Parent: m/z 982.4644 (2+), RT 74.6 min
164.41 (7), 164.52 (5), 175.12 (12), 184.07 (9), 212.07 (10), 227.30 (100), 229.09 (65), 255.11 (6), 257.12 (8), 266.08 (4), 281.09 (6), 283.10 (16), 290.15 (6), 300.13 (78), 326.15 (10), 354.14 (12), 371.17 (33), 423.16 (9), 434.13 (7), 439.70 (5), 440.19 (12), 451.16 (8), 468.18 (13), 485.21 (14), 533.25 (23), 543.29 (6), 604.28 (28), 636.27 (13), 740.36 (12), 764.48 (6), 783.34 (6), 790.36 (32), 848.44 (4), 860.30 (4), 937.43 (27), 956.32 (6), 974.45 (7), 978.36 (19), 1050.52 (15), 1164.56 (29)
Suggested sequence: NNAANPAFNLFWAGWDR
Conf.: near certain, 99%
PTMs: none
Calculated mass: 1962.9125 Da
Intensity explained: 66%
Backbone bonds with an ion: 12 of 16
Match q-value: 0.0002
Source protein: Protease 1 (P15636)
Protein positions: 325-341
What each peak is: 175.12 [y1 +R], 290.15 [y2 +D], 533.25 [y4 +GW], 604.28 [y5 +A], 790.36 [y6 +W], 937.43 [y7 +F], 1050.52 [y8 +L], 1164.56 [y9 +N], 740.36 [y12²⁺ +PAF], 229.09 [b2 +NN], 300.13 [b3 +A], 371.17 [b4 +A], 485.21 [b5 +N], 212.07 [b2-NH3], 283.10 [b3-NH3], 354.14 [b4-NH3], 468.18 [b5-NH3], 636.27 [b7-NH3], 783.34 [b8-NH3], 257.12 [internal NAA], 543.29 [internal PAFNL]

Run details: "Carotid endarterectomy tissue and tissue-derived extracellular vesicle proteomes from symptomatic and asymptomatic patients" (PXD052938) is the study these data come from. Species of origin: Homo sapiens. Carotid endarterectomy specimens from symptomatic and asymptomatic patients were dissected into the maximally diseased plaque zone and adjacent marginal zones. Extracellular vesicles were isolated from each region and profiled by label-free proteomics alongside a subset of intact tissues. The aim is to see how the plaque vesicle proteome differs by symptom status and tissue region. The proteins were cleaved with trypsin. Acquisition details: instrument Orbitrap Exploris 480, fragmentation HCD.